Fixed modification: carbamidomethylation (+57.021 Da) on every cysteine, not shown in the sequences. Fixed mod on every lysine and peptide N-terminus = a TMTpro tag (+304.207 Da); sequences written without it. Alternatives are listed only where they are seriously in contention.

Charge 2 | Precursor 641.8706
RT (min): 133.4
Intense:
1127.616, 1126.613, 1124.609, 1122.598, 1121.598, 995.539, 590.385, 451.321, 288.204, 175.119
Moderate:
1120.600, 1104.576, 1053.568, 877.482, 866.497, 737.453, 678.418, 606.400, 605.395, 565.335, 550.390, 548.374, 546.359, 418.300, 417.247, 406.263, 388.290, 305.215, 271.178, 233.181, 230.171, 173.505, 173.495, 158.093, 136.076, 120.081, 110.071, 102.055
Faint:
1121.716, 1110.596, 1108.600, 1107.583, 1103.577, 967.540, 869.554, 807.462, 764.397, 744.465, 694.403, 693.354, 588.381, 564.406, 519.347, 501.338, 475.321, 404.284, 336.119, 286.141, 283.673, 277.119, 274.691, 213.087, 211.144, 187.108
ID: TLAFEELR
Conf.: 99%
Precursor error: +1.0 ppm
Bond coverage: 7 of 7
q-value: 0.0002
Taxon: Mus musculus
Peak annotations: 288.20 is y2, 175.12 is y1, 995.54 is b6, 590.39 is b3, 866.50 is b5, 120.08 is immonium F, 417.25 is y3, 305.22 is intact tag, 406.26 is b1, 737.45 is b4, 102.06 is immonium E, 877.48 is y7, 158.09 is y1-NH3, 271.18 is y2-NH3, 764.40 is y6, 519.35 is b2, 501.34 is b2-H2O, 693.35 is y5, 967.54 is a6

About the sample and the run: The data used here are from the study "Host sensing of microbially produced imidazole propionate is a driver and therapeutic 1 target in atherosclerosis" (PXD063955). The sample under study is from Mus musculus. Proteolytic enzyme: trypsin. Acquisition details: instrument Orbitrap Fusion, fragmentation HCD.